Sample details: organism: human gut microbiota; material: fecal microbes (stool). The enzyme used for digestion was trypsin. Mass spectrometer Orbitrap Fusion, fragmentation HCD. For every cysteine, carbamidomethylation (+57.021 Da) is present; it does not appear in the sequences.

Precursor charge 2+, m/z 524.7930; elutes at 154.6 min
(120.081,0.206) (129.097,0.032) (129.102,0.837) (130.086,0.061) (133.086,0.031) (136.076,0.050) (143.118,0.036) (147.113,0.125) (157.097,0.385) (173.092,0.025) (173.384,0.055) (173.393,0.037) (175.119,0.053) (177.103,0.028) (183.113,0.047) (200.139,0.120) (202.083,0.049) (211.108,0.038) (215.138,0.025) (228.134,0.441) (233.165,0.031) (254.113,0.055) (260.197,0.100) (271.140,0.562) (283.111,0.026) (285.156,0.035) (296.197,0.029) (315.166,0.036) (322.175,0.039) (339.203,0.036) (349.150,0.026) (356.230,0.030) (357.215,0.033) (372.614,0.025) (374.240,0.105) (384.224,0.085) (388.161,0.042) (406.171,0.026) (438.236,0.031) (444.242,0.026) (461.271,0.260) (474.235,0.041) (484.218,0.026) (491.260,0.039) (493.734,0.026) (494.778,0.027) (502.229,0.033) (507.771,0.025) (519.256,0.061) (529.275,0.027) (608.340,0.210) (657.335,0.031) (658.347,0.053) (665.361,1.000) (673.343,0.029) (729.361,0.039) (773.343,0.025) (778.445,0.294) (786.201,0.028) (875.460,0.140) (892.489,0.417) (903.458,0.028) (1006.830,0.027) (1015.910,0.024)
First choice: (+43.01)-INLGFSNLK
Reliability: highly likely
PTMs: carbamylation on the N-terminus
Elemental formula: C47H77N13O14
Calculated monoisotopic mass: 1047.5713 Da
Bond coverage: 8 of 8
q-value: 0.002
Residues the ladder does not order: none
Fragment ions: 120.081 (immonium F), 129.102 (a1), 130.086 (y1-NH3), 147.113 (y1), 157.097 (b1), 200.139 (NL-CO internal), 202.083 (SN internal), 228.134 (NL internal), 254.113 (b2-NH3), 260.197 (y2), 271.140 (b2), 285.156 (NLG internal), 315.166 (SNL internal), 349.150 (FSN internal), 356.230 (a3), 357.215 (y3-NH3), 374.240 (y3), 384.224 (b3), 406.171 (GFSN internal), 438.236 (y8-NH3++), 444.242 (y4-NH3), 461.271 (y4), 608.340 (y5), 657.335 (b6-H2O), 665.361 (y6), 778.445 (y7), 875.460 (y8-NH3), 892.489 (y8)